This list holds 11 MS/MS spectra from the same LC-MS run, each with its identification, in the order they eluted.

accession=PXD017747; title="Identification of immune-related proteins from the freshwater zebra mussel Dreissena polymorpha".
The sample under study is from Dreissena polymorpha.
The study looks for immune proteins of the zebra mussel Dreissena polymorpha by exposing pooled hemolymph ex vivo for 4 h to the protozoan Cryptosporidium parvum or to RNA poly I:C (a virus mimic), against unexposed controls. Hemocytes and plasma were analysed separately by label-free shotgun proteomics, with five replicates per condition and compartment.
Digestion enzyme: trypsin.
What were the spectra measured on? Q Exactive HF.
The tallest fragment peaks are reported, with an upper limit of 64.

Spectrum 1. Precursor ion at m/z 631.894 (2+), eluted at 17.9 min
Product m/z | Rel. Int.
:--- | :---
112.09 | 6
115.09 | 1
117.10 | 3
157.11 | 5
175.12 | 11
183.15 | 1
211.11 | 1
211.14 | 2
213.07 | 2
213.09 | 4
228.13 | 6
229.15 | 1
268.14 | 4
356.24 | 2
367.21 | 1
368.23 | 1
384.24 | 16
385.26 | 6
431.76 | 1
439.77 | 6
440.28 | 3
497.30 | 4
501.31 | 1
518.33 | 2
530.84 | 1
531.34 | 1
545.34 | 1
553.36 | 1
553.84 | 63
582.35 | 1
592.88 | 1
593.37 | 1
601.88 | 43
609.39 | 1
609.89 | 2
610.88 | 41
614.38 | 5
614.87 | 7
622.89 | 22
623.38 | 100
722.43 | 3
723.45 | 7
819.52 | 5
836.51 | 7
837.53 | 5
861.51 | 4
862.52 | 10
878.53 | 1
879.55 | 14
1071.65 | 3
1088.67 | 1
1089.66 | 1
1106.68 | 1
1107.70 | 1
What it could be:
1) VQRPIQRPIR - firm, 99%
Matched intensity: 52%
Bond coverage: 6 of 9
Protein match: Uncharacterized protein (DPMN_131114, A0A9D4H414)
Observed mass: 1261.773 Da
Order taken from the database: P4-Q6, P8-I9
Interpreted peaks:
- y(1), 175.12
- y(3), 385.26
- y(7), 879.55
- y(7)^2+, 440.28
- y(8)^2+, 518.33
- y(9)^2+, 582.35
- b(2), 228.13
- b(3), 384.24
- b(6), 722.43
- b(7), 878.53
- b(7)^2+, 439.77
- b(9), 1088.67
- y(1)-H2O, 157.11
- y(3)-NH3, 368.23
- y(7)-NH3, 862.52
- y(7)-NH3^2+, 431.76
- b(2)-NH3, 211.11
- b(3)-NH3, 367.21
- b(7)-NH3, 861.51
- b(9)-NH3, 1071.65
- a(3), 356.24
- prec-H2O^2+, 622.89
- prec-NH3^2+, 623.38
- int PI-CO, 183.15
- int PI, 211.14
- imm(R-NH3), 112.09
- b(9) isotope, 1089.66

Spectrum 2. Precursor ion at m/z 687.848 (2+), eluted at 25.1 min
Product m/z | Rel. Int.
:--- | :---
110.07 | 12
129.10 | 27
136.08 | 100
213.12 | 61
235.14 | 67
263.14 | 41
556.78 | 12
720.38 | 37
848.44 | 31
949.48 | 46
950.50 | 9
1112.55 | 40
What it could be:
1) VYYTQTMQGRK - good, 90%
Matched intensity: 83%
Bond coverage: 4 of 10
Protein match: C1q domain-containing protein (DPMN_163973, A0A9D4EUZ5)
Observed mass: 1373.681 Da
Order taken from the database: V1-Y2, T6-K11
Interpreted peaks:
- y(6), 720.38
- y(7), 848.44
- y(8), 949.48
- y(9), 1112.55
- y(9)^2+, 556.78
- b(2), 263.14
- y(1)-H2O, 129.10
- a(2), 235.14
- imm(Y), 136.08

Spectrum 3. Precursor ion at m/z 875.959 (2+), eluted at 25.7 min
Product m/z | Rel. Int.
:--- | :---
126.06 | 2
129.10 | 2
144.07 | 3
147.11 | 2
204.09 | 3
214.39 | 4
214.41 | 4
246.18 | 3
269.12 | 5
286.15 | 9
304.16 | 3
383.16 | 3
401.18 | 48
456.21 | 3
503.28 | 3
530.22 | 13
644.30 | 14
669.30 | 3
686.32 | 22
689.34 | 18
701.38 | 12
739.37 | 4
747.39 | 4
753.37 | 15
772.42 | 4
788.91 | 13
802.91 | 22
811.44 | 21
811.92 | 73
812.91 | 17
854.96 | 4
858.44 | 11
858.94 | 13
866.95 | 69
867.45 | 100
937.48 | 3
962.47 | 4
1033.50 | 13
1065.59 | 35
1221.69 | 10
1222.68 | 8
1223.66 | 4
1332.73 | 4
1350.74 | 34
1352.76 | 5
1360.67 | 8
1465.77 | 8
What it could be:
1) ERDERPPVAPTEQVK - firm, 99%
Matched intensity: 72%
Bond coverage: 11 of 14
Protein match: Uncharacterized protein (DPMN_108715, A0A9D4K9F4)
Observed mass: 1749.903 Da
Order taken from the database: P6-V8, P10-T11
Interpreted peaks:
- y(1), 147.11
- y(2), 246.18
- y(4), 503.28
- y(6), 701.38
- y(7), 772.42
- y(10), 1065.59
- y(11), 1221.69
- y(12), 1350.74
- y(13), 1465.77
- y(14)^2+, 811.44
- b(2), 286.15
- b(3), 401.18
- b(4), 530.22
- b(5), 686.32
- b(12)^2+, 689.34
- b(13)^2+, 753.37
- b(14)^2+, 802.91
- y(1)-H2O, 129.10
- y(12)-H2O, 1332.73
- b(2)-NH3, 269.12
- b(3)-H2O, 383.16
- b(5)-NH3, 669.30
- b(8)-NH3, 962.47
- b(9)-NH3, 1033.50
- b(12)-NH3, 1360.67
- prec-H2O^2+, 866.95
- prec-NH3^2+, 867.45
- int PTEQ, 456.21

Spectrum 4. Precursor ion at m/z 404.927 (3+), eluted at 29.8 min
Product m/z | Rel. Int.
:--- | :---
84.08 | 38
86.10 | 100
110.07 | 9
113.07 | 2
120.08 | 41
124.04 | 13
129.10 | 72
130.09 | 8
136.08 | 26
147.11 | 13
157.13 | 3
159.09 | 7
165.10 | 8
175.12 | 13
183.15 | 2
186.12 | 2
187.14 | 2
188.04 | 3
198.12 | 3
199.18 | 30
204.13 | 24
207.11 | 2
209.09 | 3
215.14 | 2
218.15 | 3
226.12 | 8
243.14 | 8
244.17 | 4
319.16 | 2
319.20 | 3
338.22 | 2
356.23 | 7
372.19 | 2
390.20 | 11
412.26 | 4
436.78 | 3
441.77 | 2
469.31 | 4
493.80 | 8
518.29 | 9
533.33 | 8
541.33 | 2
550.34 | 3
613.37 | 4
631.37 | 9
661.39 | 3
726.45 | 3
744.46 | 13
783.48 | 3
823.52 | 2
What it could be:
1) LINKLLKADGK - firm, 99%
Matched intensity: 67%
Bond coverage: 10 of 10
Protein match: Calponin-homology (CH) domain-containing protein (DPMN_010357, A0A9D4S1G5)
Observed mass: 1211.759 Da
Order taken from the database: none
Interpreted peaks:
- y(1), 147.11
- y(2), 204.13
- y(3), 319.16
- y(4), 390.20
- y(5), 518.29
- y(6), 631.37
- y(7), 744.46
- y(8)^2+, 436.78
- y(9)^2+, 493.80
- y(10)^2+, 550.34
- b(4), 469.31
- y(1)-H2O, 129.10
- y(1)-NH3, 130.09
- y(2)-H2O, 186.12
- y(4)-H2O, 372.19
- y(6)-H2O, 613.37
- y(7)-H2O, 726.45
- y(10)-H2O^2+, 541.33
- a(2), 199.18
- int NK, 243.14
- int INK, 356.23
- imm(K-NH3), 84.08
- imm(L/I), 86.10

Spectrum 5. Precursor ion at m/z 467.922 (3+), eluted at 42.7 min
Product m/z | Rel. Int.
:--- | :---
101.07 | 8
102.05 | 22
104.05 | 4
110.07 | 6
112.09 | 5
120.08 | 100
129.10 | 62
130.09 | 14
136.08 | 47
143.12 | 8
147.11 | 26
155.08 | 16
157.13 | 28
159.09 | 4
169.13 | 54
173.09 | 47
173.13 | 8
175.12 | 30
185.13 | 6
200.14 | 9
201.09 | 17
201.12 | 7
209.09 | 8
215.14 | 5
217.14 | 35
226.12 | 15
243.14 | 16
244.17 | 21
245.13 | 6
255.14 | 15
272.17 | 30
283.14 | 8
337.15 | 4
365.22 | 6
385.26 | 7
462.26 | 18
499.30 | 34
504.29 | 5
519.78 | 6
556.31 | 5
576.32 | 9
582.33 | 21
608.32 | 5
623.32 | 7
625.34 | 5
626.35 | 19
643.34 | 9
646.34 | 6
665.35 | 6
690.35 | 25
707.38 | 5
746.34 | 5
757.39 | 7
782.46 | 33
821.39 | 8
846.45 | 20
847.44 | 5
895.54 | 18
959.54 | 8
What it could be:
1) AENKISIM[+15.9949]NLPR - firm, 99%
Matched intensity: 34%
Bond coverage: 9 of 11
Protein match: Aminopeptidase (DPMN_193970, A0A9D3Y1E4)
Observed mass: 1400.744 Da
Order taken from the database: A1-E2, N3-K4
Interpreted peaks:
- y(1), 175.12
- y(2), 272.17
- y(3), 385.26
- y(4), 499.30
- y(5), 646.34
- y(7), 846.45
- y(8), 959.54
- b(2), 201.09
- b(5), 556.31
- b(6), 643.34
- y(2)-NH3, 255.14
- y(5)-CH4SO, 582.33
- y(7)-CH4SO, 782.46
- y(8)-CH4SO, 895.54
- b(6)-H2O, 625.34
- a(2), 173.09
- imm(E), 102.05
- imm(M), 104.05
- imm(R-NH3), 112.09

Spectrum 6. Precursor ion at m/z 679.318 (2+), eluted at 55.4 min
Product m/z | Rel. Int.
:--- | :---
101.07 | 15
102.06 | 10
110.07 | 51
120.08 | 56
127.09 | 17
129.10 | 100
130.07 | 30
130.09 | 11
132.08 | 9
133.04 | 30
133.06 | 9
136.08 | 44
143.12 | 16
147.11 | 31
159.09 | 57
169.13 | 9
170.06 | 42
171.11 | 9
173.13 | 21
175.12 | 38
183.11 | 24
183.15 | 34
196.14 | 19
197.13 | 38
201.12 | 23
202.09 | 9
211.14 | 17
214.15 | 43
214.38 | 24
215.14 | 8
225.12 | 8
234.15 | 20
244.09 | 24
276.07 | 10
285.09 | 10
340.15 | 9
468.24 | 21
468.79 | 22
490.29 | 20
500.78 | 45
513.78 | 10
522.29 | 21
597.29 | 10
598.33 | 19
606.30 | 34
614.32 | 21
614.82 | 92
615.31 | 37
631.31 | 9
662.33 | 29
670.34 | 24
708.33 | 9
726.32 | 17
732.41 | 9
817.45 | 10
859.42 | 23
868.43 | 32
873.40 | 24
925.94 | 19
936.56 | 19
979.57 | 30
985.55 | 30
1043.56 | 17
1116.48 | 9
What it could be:
1) QIDQFEESFSK - firm, 99%
Matched intensity: 25%
Bond coverage: 7 of 10
Protein match: Bleomycin hydrolase (DPMN_015176, A0A9D4ND52)
Observed mass: 1356.621 Da
Order taken from the database: Q1-I2, D3-Q4, S8-F9
Interpreted peaks:
- y(1), 147.11
- y(2), 234.15
- y(4), 468.24
- y(5), 597.29
- y(6), 726.32
- y(7), 873.40
- y(9), 1116.48
- y(1)-H2O, 129.10
- y(1)-NH3, 130.09
- y(6)-H2O, 708.33
- b(2)-NH3, 225.12
- b(3)-NH3, 340.15
- a(1), 101.07
- a(2), 214.15
- imm(E), 102.06
- imm(F), 120.08

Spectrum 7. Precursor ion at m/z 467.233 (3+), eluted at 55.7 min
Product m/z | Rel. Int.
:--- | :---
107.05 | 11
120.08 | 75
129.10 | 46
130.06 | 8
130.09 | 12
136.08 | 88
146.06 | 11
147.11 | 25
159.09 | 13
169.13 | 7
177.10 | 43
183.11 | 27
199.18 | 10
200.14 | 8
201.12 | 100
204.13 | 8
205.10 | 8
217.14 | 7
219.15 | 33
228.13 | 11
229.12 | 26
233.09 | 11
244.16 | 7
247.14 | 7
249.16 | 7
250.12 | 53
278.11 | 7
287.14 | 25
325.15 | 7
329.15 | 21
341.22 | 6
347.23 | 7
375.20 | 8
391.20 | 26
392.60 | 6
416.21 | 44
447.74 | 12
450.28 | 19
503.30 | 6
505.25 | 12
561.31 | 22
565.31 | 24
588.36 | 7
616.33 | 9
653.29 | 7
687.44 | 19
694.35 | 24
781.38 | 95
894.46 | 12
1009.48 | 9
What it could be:
1) NYLDISEDRFK - firm, 99%
Matched intensity: 63%
Bond coverage: 8 of 10
Protein match: F5/8 type C domain-containing protein (DPMN_003957, A0A9D4MPW6)
Observed mass: 1398.677 Da
Order taken from the database: N1-Y2, R9-F10
Interpreted peaks:
- y(1), 147.11
- y(3), 450.28
- y(4), 565.31
- y(5), 694.35
- y(6), 781.38
- y(7), 894.46
- y(7)^2+, 447.74
- y(8), 1009.48
- y(8)^2+, 505.25
- b(2), 278.11
- b(3), 391.20
- y(1)-H2O, 129.10
- y(1)-NH3, 130.09
- a(2), 250.12
- int IS-H2O, 183.11
- int IS, 201.12
- int LD, 229.12
- imm(F), 120.08
- imm(Y), 136.08

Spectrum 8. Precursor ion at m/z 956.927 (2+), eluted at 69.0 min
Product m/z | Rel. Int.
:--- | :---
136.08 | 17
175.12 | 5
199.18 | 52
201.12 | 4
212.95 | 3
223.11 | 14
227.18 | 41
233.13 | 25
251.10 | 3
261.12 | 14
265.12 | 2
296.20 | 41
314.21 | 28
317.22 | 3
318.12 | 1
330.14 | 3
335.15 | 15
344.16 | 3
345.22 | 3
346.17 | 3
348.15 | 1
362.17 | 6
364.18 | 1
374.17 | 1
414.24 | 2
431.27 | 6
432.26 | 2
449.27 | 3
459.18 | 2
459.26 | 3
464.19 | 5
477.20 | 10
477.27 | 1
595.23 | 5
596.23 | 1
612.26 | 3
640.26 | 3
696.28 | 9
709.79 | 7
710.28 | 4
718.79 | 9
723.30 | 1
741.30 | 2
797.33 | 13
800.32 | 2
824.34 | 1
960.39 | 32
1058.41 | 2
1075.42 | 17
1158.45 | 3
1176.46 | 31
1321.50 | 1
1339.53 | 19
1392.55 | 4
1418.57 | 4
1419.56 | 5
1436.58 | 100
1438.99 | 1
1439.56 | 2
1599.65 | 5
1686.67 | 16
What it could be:
1) LISYPYTDYTTMEC[+57.0215]R - firm, 99%
Matched intensity: 94%
Bond coverage: 13 of 14
Protein match: Sushi, von Willebrand factor type A, EGF and pentraxin domain-containing protein 1 (DPMN_153624, A0A9D4J685)
Observed mass: 1911.839 Da
Order taken from the database: none
Interpreted peaks:
- y(1), 175.12
- y(2), 335.15
- y(3), 464.19
- y(4), 595.23
- y(5), 696.28
- y(6), 797.33
- y(7), 960.39
- y(8), 1075.42
- y(9), 1176.46
- y(10), 1339.53
- y(11), 1436.58
- y(11)^2+, 718.79
- y(12), 1599.65
- y(12)^2+, 800.32
- y(13), 1686.67
- b(2), 227.18
- b(3), 314.21
- b(4), 477.27
- y(2)-NH3, 318.12
- y(9)-H2O, 1158.45
- y(11)-H2O, 1418.57
- y(11)-NH3, 1419.56
- y(11)-H2O^2+, 709.79
- y(11)-NH3^2+, 710.28
- b(3)-H2O, 296.20
- b(4)-H2O, 459.26
- a(2), 199.18
- a(4), 449.27
- int IS, 201.12
- int SY-CO, 223.11
- int YP-CO, 233.13
- int SY, 251.10
- int YP, 261.12
- int YT, 265.12
- int SYP-H2O, 330.14
- int PYT-H2O, 344.16
- int ISY-H2O, 346.17
- int SYP, 348.15
- int PYT, 362.17
- int ISY, 364.18
- int PYTD, 477.20
- int PYTDY, 640.26
- int PYTDYT, 741.30
- imm(Y), 136.08

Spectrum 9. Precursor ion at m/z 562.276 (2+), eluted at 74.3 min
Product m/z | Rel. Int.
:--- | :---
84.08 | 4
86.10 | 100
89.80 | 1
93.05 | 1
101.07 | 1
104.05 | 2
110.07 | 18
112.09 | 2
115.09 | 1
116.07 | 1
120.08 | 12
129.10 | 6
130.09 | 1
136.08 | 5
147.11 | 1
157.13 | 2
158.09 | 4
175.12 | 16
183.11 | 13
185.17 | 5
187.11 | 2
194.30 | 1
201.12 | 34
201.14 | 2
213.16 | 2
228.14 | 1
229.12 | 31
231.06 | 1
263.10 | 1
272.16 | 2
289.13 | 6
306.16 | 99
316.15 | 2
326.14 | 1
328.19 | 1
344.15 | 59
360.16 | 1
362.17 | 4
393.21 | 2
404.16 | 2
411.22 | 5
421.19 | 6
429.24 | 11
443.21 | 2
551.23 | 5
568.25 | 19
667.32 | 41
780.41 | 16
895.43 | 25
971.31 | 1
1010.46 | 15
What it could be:
1) LDDIVFDMR - firm, 99%
Matched intensity: 85%
Bond coverage: 8 of 8
Protein match: Fibrinogen C-terminal domain-containing protein (DPMN_177875, A0A9D4IJD2)
Observed mass: 1122.537 Da
Order taken from the database: none
Interpreted peaks:
- y(1), 175.12
- y(2), 306.16
- y(3), 421.19
- y(4), 568.25
- y(5), 667.32
- y(6), 780.41
- y(7), 895.43
- y(8), 1010.46
- b(2), 229.12
- b(3), 344.15
- y(1)-NH3, 158.09
- y(2)-NH3, 289.13
- y(3)-NH3, 404.16
- y(4)-NH3, 551.23
- b(3)-H2O, 326.14
- a(2), 201.12
- a(3), 316.15
- int IV-CO, 185.17
- int IV, 213.16
- int DD, 231.06
- int FD, 263.10
- int DIV, 328.19
- int VFD, 362.17
- imm(L/I), 86.10
- imm(M), 104.05
- imm(R-NH3), 112.09
- imm(F), 120.08

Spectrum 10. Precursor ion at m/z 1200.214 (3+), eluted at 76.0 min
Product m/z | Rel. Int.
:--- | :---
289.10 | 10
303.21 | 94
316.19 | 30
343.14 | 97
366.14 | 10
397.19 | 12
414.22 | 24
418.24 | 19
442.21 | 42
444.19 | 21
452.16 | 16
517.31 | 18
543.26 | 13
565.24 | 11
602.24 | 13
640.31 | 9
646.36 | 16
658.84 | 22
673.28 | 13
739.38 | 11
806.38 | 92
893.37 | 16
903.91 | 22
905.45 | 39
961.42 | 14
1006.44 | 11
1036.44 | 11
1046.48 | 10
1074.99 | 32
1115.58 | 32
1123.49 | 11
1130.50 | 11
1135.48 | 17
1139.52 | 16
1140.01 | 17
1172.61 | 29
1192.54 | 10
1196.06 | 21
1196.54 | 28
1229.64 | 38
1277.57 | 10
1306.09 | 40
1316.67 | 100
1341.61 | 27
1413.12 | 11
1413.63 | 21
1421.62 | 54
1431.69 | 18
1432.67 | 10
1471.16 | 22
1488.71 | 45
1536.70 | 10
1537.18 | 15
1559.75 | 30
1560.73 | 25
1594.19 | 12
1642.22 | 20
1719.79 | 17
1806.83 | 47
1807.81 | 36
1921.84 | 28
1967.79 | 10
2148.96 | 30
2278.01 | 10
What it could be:
1) TLTPNMVC[+57.0215]AGYLEGGIDSC[+57.0215]AGDSGGPLVC[+57.0215]EVDRK - firm, 99%
Matched intensity: 82%
Bond coverage: 27 of 33
Protein match: Peptidase S1 domain-containing protein (DPMN_026703, A0A9D4RDS5)
Observed mass: 3597.620 Da
Order taken from the database: T1-T3, P4-N5, G15-I16, P26-L27, R33-K34
Interpreted peaks:
- y(2), 303.21
- y(3), 418.24
- y(4), 517.31
- y(5), 646.36
- y(6), 806.38
- y(7), 905.45
- y(9), 1115.58
- y(10), 1172.61
- y(11), 1229.64
- y(12), 1316.67
- y(12)^2+, 658.84
- y(13), 1431.69
- y(14), 1488.71
- y(15), 1559.75
- y(16), 1719.79
- y(17), 1806.83
- y(17)^2+, 903.91
- y(18), 1921.84
- y(18)^2+, 961.42
- y(20)^2+, 1046.48
- y(21), 2148.96
- y(21)^2+, 1074.99
- y(22), 2278.01
- y(22)^2+, 1139.52
- y(23)^2+, 1196.06
- y(24)^2+, 1277.57
- y(25)^2+, 1306.09
- y(26)^2+, 1341.61
- y(27)^2+, 1421.62
- y(28)^2+, 1471.16
- y(29)^2+, 1536.70
- y(31)^2+, 1642.22
- b(3), 316.19
- y(22)-H2O^2+, 1130.50
- y(27)-NH3^2+, 1413.12
- b(6)-H2O, 640.31
- b(7)-H2O, 739.38
- b(13)-H2O, 1432.67
- int C[+57.0215]AG, 289.10
- int PNM, 343.14
- int PNMV, 442.21
- int TPNM, 444.19
- int C[+57.0215]AGY, 452.16
- int PNMVC[+57.0215], 602.24
- int PNMVC[+57.0215]A, 673.28
- y(27)-NH3^2+ isotope, 1413.63

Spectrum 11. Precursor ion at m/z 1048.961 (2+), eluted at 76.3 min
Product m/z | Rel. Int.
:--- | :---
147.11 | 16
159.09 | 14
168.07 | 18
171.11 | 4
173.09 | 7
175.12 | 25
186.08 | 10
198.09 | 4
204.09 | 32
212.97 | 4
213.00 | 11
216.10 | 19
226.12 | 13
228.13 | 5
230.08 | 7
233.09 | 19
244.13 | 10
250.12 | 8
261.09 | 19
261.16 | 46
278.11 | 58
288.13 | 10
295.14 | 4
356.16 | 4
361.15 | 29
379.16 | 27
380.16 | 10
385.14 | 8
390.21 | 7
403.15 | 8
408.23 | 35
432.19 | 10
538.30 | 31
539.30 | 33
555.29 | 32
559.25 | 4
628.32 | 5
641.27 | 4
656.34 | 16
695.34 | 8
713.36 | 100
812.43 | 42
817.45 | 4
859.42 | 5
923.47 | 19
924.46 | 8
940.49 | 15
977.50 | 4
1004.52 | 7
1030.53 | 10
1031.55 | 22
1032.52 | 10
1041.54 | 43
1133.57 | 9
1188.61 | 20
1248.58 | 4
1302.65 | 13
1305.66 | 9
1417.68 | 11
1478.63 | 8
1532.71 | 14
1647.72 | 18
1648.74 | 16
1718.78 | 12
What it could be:
1) YNTADDDNFTQVGTFFNK - firm, 99%
Matched intensity: 63%
Bond coverage: 16 of 17
Protein match: Catalase (DPMN_042143, A0A9D4HWP6)
Observed mass: 2095.907 Da
Order taken from the database: Y1-N2
Interpreted peaks:
- y(1), 147.11
- y(2), 261.16
- y(3), 408.23
- y(4), 555.29
- y(5), 656.34
- y(6), 713.36
- y(7), 812.43
- y(8), 940.49
- y(9), 1041.54
- y(10), 1188.61
- y(11), 1302.65
- y(12), 1417.68
- y(13), 1532.71
- y(14), 1647.72
- y(15), 1718.78
- b(2), 278.11
- b(3), 379.16
- y(2)-NH3, 244.13
- y(8)-NH3, 923.47
- b(2)-NH3, 261.09
- b(3)-H2O, 361.15
- b(4)-H2O, 432.19
- a(2), 250.12
- int TA, 173.09
- int NT-H2O, 198.09
- int NT, 216.10
- int QV, 228.13
- int DN, 230.08
- int FF, 295.14
- int TADD, 403.15